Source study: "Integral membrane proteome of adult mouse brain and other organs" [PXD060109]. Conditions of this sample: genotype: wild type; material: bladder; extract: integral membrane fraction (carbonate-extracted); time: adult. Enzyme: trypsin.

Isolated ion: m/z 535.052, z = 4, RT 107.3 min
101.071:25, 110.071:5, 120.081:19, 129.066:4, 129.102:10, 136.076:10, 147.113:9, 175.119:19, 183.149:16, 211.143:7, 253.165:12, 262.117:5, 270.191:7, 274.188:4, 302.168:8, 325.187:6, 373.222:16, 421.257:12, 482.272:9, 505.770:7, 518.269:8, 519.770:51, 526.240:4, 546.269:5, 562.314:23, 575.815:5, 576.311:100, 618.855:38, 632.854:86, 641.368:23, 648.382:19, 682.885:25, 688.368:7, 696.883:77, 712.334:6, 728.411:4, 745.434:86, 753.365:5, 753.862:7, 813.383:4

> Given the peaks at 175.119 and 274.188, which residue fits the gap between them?
Delta = 99.069; match: valine (V) (residue mass 99.068).

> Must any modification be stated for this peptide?
No, there is none to report.

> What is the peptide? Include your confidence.
IRPDSSRPELLQPLNFVR
Confidence in the match: 0.99

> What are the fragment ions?
- 101.071: immonium Q
- 120.081: immonium F
- 175.119: y1
- 183.149: internal PL-28
- 211.143: internal PL
- 253.165: b2-17
- 262.117: internal NF
- 270.191: b2
- 274.188: y2
- 325.187: internal PLN
- 373.222: y6^2+
- 421.257: y3
- 482.272: b4
- 518.269: y4-17
- 519.770: b9^2+
- 576.311: b10^2+
- 632.854: b11^2+
- 648.382: y5
- 688.368: b12-17^2+
- 696.883: b12^2+
- 728.411: y6-17
- 745.434: y6

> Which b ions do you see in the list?
b2, b4, b9, b10, b11 and b12.

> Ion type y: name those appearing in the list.
y1, y2, y3, y5 and y6.

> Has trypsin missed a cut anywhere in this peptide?
None were missed.